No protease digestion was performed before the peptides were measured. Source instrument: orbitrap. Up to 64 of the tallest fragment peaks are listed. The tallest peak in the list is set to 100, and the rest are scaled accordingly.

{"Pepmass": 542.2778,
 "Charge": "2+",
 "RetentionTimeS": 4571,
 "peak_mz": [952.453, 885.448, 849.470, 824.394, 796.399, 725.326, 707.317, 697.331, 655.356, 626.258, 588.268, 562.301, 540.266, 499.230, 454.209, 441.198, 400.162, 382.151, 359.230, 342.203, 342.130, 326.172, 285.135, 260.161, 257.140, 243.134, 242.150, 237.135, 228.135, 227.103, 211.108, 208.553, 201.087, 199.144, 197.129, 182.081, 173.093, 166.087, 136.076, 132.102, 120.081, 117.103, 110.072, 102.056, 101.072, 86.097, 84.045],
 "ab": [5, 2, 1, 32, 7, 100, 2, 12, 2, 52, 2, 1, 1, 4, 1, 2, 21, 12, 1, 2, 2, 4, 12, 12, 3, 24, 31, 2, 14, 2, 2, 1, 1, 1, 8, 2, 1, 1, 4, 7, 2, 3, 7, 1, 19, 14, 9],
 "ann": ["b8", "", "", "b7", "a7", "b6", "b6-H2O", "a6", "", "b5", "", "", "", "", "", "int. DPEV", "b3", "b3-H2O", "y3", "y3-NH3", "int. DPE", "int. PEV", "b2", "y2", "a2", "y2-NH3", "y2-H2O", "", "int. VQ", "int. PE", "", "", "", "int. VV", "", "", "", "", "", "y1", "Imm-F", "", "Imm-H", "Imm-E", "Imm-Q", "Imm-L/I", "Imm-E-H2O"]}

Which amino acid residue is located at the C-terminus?
Leucine or isoleucine, symbol L/I.

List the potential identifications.
HFDPEVVQI
Estimated confidence: 99%
Competing matches: nothing close